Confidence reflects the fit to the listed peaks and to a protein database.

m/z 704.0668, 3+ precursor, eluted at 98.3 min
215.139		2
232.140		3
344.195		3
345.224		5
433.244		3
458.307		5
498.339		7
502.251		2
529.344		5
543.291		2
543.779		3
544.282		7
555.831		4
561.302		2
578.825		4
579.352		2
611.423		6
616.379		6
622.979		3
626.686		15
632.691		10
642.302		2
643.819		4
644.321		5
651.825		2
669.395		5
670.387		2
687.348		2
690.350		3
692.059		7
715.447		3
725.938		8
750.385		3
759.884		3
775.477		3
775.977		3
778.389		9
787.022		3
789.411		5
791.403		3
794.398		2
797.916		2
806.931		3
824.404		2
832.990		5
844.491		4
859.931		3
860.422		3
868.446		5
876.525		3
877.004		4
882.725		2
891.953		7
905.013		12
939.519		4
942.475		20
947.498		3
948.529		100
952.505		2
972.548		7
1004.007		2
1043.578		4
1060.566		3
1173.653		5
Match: TLSGSDVLNLRN[+0.9840]Q[+0.9840]VLPLLR
Chance of being right: 85%
Other candidates: TLSGSDVLN[+0.9840]LRNQ[+0.9840]VLPLLR (prob. 5%)
PTMs: deamidation on N12 and deamidation on Q13 | Bonds covered: 11 of 18 | Neutral mass: 2109.179 Da | Stretches of unproven order: G4-S5, N9-L10, N12-V14, P16-R19
Assignments under the best match: b(2) (215.14) | y(4) (498.34) | y(9)++ (555.83) | b(11)++ (578.83) | y(5) (611.42) | y(17)+++ (632.69) | b(7)-H2O (642.30) | y(11)++ (669.40) | y(18)+++ (670.39) | y(12)++ (725.94) | b(14)++ (750.39) | y(13)++ (775.48) | y(13)++ 13C (775.98) | b(15)-H2O++ (797.92) | b(15)++ (806.93) | y(14)++ (832.99) | y(16)++ (905.01) | y(17)-H2O++ (939.52) | y(17)++ (948.53)

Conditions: The sample: organism: acid mine drainage microbial community; material: biofilm; time: time point 0; setting: laboratory bioreactor, 40 °C, aerobic. Proteolytic enzyme: trypsin. Data were collected with CID fragmentation on LTQ Orbitrap Velos.